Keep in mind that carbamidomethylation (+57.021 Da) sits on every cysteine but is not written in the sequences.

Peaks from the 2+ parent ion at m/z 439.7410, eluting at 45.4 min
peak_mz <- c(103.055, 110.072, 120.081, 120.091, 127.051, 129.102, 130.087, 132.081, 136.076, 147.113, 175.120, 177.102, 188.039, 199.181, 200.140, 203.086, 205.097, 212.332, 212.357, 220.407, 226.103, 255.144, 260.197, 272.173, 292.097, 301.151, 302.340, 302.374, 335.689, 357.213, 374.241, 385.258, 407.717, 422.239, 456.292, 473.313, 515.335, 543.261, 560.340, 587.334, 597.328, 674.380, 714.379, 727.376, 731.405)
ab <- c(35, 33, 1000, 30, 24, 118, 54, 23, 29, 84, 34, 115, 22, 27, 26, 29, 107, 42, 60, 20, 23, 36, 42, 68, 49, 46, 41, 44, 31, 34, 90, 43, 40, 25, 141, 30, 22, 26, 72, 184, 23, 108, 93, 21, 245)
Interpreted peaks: [(120.081, "immonium F"), (129.102, "y1-H2O"), (130.087, "y1-NH3"), (147.113, "y1"), (177.102, "a2"), (205.097, "b2"), (260.197, "y2"), (301.151, "NSV internal"), (357.213, "y3-NH3"), (374.241, "y3"), (473.313, "y4"), (560.340, "y5"), (674.380, "y6"), (714.379, "y7-NH3"), (731.405, "y7")]
ID: FGNSVNLK (prob. 99%)
Modifications: none
Precursor mass error: +1.9 ppm
Explained intensity: 64%
Bond coverage: 7 of 7
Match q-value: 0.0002
From protein: UPF0674 endoplasmic reticulum membrane protein YNR021W (YNR021W, P53723)
Taxon: Saccharomyces cerevisiae

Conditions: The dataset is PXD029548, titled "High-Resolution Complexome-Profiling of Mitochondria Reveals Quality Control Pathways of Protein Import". Source species: Saccharomyces cerevisiae. Recorded for this sample: material: isolated mitochondria; extract: digitonin-solubilised protein complexes, blue native gel slice; fraction: gel slice 113. Enzyme used for proteolysis: trypsin. The experiment used Orbitrap Exploris 480 as its mass spectrometer.